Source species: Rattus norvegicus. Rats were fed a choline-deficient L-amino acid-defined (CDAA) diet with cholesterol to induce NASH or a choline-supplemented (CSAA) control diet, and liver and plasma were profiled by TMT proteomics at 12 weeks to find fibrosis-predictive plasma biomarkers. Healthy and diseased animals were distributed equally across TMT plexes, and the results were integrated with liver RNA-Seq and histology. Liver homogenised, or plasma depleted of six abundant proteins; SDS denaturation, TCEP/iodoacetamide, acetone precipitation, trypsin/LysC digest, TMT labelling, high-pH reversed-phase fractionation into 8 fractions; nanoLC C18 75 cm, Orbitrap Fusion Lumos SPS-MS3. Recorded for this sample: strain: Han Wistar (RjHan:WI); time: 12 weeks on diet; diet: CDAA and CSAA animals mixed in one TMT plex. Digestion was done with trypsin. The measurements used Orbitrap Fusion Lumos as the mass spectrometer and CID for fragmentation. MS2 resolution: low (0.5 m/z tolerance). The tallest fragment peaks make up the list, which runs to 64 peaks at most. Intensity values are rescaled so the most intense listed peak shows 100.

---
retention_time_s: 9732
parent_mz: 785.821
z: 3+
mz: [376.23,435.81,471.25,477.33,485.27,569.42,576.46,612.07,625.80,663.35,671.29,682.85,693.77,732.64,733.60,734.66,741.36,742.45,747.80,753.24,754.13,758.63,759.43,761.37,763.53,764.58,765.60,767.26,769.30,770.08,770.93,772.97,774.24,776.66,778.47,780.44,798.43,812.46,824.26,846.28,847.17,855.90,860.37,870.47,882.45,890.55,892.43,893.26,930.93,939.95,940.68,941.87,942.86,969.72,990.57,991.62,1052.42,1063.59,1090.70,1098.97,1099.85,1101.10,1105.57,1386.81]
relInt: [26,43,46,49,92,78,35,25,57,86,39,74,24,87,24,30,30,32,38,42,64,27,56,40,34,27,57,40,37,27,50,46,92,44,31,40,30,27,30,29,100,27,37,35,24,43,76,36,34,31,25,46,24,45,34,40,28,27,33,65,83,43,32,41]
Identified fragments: 847.17 b12++, 485.27 a3 or b5++, 732.64 b10++, 663.35 y4, 569.42 b7++, 892.43 y6, 682.85 b9++, 625.80 b8++, 477.33 y2, 969.72 b5, 435.81 b4++, 890.55 b13++, 1386.81 y11, 991.62 y7, 893.26 y6 iso1, 870.47 b4, 576.46 y3, 990.57 b15++, 1105.57 y8, 778.47 y5, 939.95 b14++, 734.66 y12-H2O++, 376.23 y1, 693.77 y11++
Proposed peptide: [TMT6plex]-GILK[TMT6plex]VPAINVNDSVTK[TMT6plex]
Probability correct: 99%
Modifications: a TMT 6/10/11-plex tag on the N-terminus, a TMT 6/10/11-plex tag on K4 and a TMT 6/10/11-plex tag on K16; Elemental formula: C98[13C]12H190N23[15N]3O29; Theoretical neutral mass: 2354.4506 Da; Share of listed intensity explained: 44%; Species: Rattus norvegicus; Specificity: one end was not made by the enzyme; Order taken from the database: G1-K4, P6-A7